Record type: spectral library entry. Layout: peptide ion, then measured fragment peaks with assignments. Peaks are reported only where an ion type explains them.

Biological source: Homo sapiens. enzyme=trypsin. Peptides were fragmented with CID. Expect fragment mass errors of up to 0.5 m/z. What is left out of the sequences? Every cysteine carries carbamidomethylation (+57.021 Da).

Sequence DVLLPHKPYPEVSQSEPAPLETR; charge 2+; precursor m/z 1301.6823
615.4 5 y5+
675.5 4 b6+
783.6 21 y7+
784.6 6 y7+ isotope
786.6 2 b7-NH3+
803.6 12 b7+
804.6 3 b7+ isotope
900.7 4 b8+
964.7 25 y17++
1063.8 2 b9+
1081.9 94 y19++
1244.5 44 y22++
1272.9 3 b11-NH3+
1313.6 9 y12+
1314.6 3 y12+ isotope
1388.9 2 b12+
1539.9 22 y14+
1540.8 14 y14+ isotope
1703.0 4 y15+
1782.1 7 y16-H2O+
1800.0 100 y16+
1801.0 97 y16+ isotope
1820.1 15 b16+
1821.1 8 b16+ isotope
1988.3 4 b18+
Posterior probability: 99%